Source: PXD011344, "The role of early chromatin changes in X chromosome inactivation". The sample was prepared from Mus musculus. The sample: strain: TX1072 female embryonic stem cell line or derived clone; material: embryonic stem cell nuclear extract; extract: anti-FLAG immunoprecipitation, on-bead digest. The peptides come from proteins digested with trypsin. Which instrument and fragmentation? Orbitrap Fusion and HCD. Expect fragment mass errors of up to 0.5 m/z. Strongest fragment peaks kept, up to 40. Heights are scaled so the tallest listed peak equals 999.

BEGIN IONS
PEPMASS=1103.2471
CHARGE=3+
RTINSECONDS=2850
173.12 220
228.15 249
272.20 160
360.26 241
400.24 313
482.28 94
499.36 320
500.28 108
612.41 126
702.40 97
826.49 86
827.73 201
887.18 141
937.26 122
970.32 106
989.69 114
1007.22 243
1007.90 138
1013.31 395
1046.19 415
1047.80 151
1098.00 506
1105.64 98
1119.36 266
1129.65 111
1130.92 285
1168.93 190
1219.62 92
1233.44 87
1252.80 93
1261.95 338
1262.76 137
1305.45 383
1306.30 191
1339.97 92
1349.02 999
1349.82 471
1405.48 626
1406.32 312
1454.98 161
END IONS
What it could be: {"TAVQVLSSGEVHDIVSQKGQDVQTVNIDGRK": "fairly confident, 90%"}
Molecular formula: C139H235N43O50
Order taken from the database: T1-A2, H12-V15, S16-D21, V22-V25, N26-D28, G29-K31
Fragment matches: 173.12 is b2, 272.20 is b3, 360.26 is y3, 400.24 is b4, 482.28 is b5-NH3, 499.36 is b5, 500.28 is b5 iso1, 612.41 is b6, 702.40 is y6, 826.49 is b9-NH3, 887.18 is y16++, 970.32 is y27+++, 1013.31 is y28+++, 1046.19 is y29+++, 1119.36 is y20++, 1129.65 is y10, 1168.93 is y21++, 1233.44 is y22++, 1252.80 is y23-H2O++, 1261.95 is y23++, 1305.45 is y24++, 1349.02 is y25++, 1405.48 is y26++, 1454.98 is y27++